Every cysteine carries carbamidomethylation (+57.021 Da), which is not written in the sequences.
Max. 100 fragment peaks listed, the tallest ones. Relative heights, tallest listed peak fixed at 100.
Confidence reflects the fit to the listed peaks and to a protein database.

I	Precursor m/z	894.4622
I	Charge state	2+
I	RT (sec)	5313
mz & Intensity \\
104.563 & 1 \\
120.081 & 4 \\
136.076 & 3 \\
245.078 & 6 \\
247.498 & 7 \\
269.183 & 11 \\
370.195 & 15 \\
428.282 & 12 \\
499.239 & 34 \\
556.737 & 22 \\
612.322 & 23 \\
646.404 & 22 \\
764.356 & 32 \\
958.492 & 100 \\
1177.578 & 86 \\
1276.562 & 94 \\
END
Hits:
1. [Formyl]-IIDELAFPIDTNDRK 40%
Measured neutral mass: 1786.910 Da
Peak annotations: 958.492 -> y8, 499.239 -> b4, 612.322 -> b5, 370.195 -> b3, 120.081 -> immonium F

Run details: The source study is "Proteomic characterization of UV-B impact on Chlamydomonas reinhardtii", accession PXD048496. This one is from Chlamydomonas reinhardtii. The study examines how UV-B exposure changes the proteome of the green alga Chlamydomonas reinhardtii, with attention to photoprotection and light-harvesting complex proteins. Cells were exposed to UV-B or kept under a UV-B-blocking filter, both under dim white light, for 16 h, in three biological replicates each. Sample conditions: material: cells, membrane-enriched pellet; treatment: control (UV-B blocked); time: 16 h; medium: High Salt Medium. Enzymatic digestion was performed using trypsin. Acquired on Q Exactive HF.